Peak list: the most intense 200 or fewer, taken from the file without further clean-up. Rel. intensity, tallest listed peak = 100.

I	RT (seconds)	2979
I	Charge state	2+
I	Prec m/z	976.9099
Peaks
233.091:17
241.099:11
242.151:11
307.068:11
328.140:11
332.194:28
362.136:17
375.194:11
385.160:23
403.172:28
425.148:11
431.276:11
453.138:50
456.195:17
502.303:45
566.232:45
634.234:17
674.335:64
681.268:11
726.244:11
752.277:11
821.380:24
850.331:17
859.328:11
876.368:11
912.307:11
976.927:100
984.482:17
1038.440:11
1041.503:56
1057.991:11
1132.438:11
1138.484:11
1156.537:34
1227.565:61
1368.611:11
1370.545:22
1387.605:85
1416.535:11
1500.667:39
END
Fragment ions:
332.194 → y3
502.303 → y5
674.335 → y7
984.482 → y9
1041.503 → y10
1156.537 → y11
1227.565 → y12
1387.605 → y13
1500.667 → y14
453.138 → b3
566.232 → b4
726.244 → b5
912.307 → b7
1370.545 → y13-17
425.148 → a3
Match: YC(cam)ELC(cam)ADGYFGDAVNAK
Reliability: 0.99
Modifications: carbamidomethylation on C2 and carbamidomethylation on C5; Elemental formula: C84H121N21O29S2; Theoretical neutral mass: 1951.8080 Da; Mass error: -1.4 ppm; Matched intensity: 57%; Cleavages seen: 9 of 16; Protein: Laminin subunit alpha-2 (Lama2, Q60675); Species: Mus musculus; Neutral mass: 1951.805 Da

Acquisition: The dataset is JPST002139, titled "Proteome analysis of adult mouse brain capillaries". Sample source (organism): Mus musculus. The sample: time: adult. Digestion: trypsin. Instrument | TripleTOF 5600.